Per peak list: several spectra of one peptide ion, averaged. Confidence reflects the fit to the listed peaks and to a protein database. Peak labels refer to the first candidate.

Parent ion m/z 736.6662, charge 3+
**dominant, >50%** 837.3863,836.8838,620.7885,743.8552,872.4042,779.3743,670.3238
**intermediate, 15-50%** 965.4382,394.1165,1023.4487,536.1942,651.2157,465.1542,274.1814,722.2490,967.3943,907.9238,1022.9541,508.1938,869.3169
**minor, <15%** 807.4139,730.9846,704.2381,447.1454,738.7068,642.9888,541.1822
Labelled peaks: 274.1814 = y2 +VR; 620.7885 = y11²⁺; 670.3238 = y12²⁺ +V; 743.8552 = y13²⁺ +F; 779.3743 = y14²⁺ +A; 836.8838 = y15²⁺ +D; 872.4042 = y16²⁺ +A; 907.9238 = y17²⁺ +A; 965.4382 = y18²⁺ +D; 1022.9541 = y19²⁺ +D; 394.1165 = b3 +YDD; 465.1542 = b4 +A; 536.1942 = b5 +A; 651.2157 = b6 +D; 722.2490 = b7 +A; 869.3169 = b8 +F; 447.1454 = b4-H2O; 704.2381 = b7-H2O; 508.1938 = a5; 730.9846 = precursor-NH3³⁺; 837.3863 = y15²⁺ 13C; 1023.4487 = y19²⁺ 13C
First choice: YDDAADAFVPAEPERGDDVR [very strong, 99%]
Formula: C94H138N26O36; Explained intensity: 93%; Residues whose order the peaks leave open: P10-D18, V19-R20

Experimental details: Sample: Zea mays. Fragmentation by CID.